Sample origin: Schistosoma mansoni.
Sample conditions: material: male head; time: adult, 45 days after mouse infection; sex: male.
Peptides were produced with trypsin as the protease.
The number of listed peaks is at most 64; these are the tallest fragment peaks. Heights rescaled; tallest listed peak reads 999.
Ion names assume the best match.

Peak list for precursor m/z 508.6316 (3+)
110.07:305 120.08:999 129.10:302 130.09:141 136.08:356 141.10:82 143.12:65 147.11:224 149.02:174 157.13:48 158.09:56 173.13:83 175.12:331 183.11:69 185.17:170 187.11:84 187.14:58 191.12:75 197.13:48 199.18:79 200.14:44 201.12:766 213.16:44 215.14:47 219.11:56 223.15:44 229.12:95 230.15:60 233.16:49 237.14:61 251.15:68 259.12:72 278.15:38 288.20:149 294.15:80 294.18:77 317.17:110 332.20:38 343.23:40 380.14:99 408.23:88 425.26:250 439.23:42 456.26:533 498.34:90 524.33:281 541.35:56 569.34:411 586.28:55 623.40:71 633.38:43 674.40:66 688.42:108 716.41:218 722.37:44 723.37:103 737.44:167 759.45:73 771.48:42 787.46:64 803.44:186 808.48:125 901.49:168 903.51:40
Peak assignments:
  120.08 immonium F
  201.12 internal LD-CO
  456.26 b4
  569.34 b5
  175.12 y1
  110.07 immonium H
  524.33 y4
  425.26 y3
  716.41 b6
  901.49 b8
  737.44 y6
  288.20 y2
  808.48 y7
  688.42 a6
  229.12 internal LD
  408.23 y3-NH3
  191.12 internal FA-CO
  623.40 y5
  251.15 internal HI
  237.14 internal VH
  541.35 a5
  158.09 y1-NH3
  219.11 internal FA
  223.15 internal HI-CO
  439.23 b4-NH3
  332.20 internal LFA
Best hit: RALDLFANVVHIR
Est. probability: 99%
PTMs: none; Elemental formula: C69H114N22O17; Calculated monoisotopic mass: 1522.8732 Da; Precursor mass error: -0.2 ppm; Matched intensity: 61%; Measured neutral mass: 1522.873 Da; Residues the ladder does not order: R1-D4